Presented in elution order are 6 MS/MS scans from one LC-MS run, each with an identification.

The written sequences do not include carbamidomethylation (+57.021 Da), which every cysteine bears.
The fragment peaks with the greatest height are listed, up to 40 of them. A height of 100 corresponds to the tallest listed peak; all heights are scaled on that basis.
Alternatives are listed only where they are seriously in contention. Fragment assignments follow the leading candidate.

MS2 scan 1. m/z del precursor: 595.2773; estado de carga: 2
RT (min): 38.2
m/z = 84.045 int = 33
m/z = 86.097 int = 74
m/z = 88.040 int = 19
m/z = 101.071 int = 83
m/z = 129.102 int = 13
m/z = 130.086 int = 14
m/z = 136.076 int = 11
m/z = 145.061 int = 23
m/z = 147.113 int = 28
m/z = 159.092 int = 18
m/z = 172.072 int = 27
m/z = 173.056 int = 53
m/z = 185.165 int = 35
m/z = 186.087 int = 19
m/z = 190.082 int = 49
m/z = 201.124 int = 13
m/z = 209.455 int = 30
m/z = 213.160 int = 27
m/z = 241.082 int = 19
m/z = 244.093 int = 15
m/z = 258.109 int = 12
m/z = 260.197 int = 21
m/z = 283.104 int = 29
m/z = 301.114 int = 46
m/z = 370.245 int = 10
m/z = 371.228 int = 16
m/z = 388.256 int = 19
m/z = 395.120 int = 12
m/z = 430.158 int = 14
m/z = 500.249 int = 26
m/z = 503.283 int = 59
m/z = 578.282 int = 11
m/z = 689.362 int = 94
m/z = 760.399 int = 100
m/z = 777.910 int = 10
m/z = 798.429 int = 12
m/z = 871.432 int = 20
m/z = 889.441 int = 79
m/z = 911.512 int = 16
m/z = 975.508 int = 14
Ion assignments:
760.399: y6
689.362: y5
101.071: imm Q
889.441: y7
86.097: imm L/I
503.283: y4
173.056: b2
301.114: b3
84.045: imm E-H2O
283.104: b3-H2O
147.113: y1
500.249: y8-H2O++
145.061: a2
260.197: y2
871.432: y7-H2O
186.087: int. GQ
388.256: y3
88.040: a1
159.092: imm W
371.228: y3-NH3
244.093: int. DQ
430.158: b4
130.086: y1-NH3
129.102: y1-H2O
258.109: int. QE
370.245: y3-H2O
Proposed sequence: DGQEAWDQLK
Est. probability: 99%

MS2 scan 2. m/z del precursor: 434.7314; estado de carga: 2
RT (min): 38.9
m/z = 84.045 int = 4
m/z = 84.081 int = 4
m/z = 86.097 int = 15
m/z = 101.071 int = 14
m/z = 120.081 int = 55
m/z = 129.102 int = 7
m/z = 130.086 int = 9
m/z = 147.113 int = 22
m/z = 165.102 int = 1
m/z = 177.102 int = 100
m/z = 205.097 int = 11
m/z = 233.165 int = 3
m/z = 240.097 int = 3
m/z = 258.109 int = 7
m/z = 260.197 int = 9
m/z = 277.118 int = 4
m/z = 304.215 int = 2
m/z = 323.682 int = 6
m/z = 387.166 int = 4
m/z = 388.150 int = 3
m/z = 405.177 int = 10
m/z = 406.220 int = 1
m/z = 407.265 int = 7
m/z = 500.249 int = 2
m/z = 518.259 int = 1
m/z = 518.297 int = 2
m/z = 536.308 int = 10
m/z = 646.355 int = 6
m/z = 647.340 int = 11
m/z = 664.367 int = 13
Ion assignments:
177.102: a2
120.081: imm F
147.113: y1
86.097: imm L/I
101.071: imm Q
664.367: y5
647.340: y5-NH3
205.097: b2
405.177: int. FQE
536.308: y4
260.197: y2
130.086: y1-NH3
129.102: y1-H2O
407.265: y3
258.109: int. QE
646.355: y5-H2O
323.682: y5-H2O++
84.045: imm E-H2O
387.166: int. FQE-H2O
84.081: imm K-NH3
277.118: int. EF
240.097: int. QE-H2O
518.297: y4-H2O
406.220: y6++
518.259: int. QEFI
Proposed sequence: GFQEFIK
Est. probability: 99%

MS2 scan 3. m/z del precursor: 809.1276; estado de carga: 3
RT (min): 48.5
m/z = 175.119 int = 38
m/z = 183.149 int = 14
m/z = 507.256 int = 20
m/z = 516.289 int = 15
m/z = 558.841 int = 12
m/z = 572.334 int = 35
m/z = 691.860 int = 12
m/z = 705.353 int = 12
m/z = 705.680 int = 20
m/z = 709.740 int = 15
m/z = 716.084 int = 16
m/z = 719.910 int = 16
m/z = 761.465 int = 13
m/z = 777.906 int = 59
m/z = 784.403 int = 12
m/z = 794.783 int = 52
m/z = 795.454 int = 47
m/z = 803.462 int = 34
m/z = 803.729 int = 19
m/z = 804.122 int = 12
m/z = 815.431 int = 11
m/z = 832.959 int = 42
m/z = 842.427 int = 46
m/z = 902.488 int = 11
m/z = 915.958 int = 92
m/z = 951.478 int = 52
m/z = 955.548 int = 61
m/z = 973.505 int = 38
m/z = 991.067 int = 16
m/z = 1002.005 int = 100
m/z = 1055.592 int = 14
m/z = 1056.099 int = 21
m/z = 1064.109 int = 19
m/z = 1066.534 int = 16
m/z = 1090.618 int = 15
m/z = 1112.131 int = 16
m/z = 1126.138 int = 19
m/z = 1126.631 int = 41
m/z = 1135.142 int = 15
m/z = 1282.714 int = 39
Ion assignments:
955.548: b18++
832.959: y16++
1126.631: b10-NH3
1282.714: y13
175.119: y1
973.505: y10
572.334: b10++
1064.109: y20-NH3++
1126.138: b22++
991.067: b19++
719.910: y14++
516.289: y5
1090.618: b21++
761.465: b7
815.431: y8
902.488: y17-NH3++
Proposed sequence: (pyro)-QAVPLLRPERPLVGTGLEAQAAR
Est. probability: 90%

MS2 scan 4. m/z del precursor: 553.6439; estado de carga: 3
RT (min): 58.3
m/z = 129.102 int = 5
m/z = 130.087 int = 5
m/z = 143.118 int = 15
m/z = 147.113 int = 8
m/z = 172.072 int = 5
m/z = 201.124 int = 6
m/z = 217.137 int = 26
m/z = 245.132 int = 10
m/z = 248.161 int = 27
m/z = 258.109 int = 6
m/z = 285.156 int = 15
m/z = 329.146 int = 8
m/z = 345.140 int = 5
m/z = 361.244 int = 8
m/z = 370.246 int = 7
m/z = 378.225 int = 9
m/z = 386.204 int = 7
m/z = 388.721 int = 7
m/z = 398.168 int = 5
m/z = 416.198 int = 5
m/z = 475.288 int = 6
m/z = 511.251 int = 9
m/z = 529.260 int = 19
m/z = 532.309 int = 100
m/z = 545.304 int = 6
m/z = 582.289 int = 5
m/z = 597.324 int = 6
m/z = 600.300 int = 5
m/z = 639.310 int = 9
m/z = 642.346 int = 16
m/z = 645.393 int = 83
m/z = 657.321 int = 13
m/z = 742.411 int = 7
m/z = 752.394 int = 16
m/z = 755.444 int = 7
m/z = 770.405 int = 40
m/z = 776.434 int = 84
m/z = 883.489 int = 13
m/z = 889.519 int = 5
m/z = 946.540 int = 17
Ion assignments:
532.309: y5
776.434: y7
645.393: y6
770.405: b8
248.161: y2
217.137: int. IM-CO
529.260: b5
946.540: y9
642.346: b6
752.394: b8-H2O
285.156: int. LGN
883.489: b9
245.132: int. IM
511.251: b5-H2O
147.113: y1
329.146: int. QEA
361.244: y3
386.204: int. GNIT
388.721: y7++
742.411: a8
475.288: y4
201.124: b2
258.109: int. QE
416.198: int. MLGN
129.102: y1-H2O
889.519: y8
345.140: int. SQE
130.087: y1-NH3
172.072: int. GN
Proposed sequence: LSQEALAGIMLGNITK
Est. probability: 99%

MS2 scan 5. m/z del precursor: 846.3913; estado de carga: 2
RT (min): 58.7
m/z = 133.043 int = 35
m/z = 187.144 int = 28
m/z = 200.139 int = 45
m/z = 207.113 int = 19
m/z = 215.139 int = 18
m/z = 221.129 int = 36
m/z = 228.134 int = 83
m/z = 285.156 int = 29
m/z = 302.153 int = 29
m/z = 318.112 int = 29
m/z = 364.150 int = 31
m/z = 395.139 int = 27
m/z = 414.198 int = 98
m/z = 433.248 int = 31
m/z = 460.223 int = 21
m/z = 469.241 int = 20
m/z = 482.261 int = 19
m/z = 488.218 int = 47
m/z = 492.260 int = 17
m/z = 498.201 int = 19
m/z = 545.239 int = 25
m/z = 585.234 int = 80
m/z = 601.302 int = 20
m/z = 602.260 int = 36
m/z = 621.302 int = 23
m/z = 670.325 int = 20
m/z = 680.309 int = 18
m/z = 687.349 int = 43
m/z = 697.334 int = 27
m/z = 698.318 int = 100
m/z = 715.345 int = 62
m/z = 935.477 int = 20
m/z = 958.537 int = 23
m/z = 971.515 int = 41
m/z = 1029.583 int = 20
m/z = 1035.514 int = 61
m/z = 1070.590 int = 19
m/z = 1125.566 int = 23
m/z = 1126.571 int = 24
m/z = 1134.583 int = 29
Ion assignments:
1035.514: y9
971.515: y9-CH4SO
133.043: imm C(cam)
1134.583: y10
395.139: b3
621.302: y5
207.113: a2
1070.590: y10-CH4SO
492.260: y4
Proposed sequence: SFCYVSDLVEGLM(ox)R
Est. probability: 90%

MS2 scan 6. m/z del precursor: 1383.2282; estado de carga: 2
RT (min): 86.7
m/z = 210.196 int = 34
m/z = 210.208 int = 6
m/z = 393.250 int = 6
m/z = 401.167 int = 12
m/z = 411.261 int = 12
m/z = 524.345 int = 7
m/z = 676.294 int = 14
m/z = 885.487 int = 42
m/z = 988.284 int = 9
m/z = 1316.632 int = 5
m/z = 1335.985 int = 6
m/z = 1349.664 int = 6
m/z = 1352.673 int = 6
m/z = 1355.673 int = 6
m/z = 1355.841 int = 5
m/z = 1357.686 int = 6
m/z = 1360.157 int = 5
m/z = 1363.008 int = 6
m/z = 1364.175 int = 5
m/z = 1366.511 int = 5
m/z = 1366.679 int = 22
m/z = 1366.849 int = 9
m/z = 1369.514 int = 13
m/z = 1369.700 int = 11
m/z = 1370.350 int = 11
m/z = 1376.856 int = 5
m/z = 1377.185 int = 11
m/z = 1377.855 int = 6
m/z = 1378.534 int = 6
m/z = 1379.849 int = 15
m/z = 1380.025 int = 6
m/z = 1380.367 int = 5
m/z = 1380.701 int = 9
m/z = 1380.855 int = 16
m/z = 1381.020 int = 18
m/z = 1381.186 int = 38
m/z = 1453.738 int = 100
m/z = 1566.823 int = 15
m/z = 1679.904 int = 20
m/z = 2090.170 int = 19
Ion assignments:
1453.738: y13
885.487: y7
1679.904: y15
2090.170: y19
1566.823: y14
676.294: b6
401.167: b4
411.261: int. PITV
524.345: int. PITVL
Proposed sequence: DGIDFQPITVLLPGGEEVPFFFTVK
Est. probability: 90%

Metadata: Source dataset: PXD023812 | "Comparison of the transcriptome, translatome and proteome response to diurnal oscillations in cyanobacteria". The sample is from Synechocystis sp. PCC 6803 substr. GT-I. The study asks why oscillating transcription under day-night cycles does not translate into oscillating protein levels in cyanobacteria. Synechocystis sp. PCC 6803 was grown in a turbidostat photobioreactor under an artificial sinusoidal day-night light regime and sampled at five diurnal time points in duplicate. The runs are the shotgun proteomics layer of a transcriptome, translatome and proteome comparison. Sample details: strain: PCC 6803 substrain GT-I; material: cells; medium: BG-11; setting: turbidostat photobioreactor, artificial day-night light regime, 7% CO2. Protease used: trypsin. Mass spectrometer Q Exactive HF, fragmentation HCD.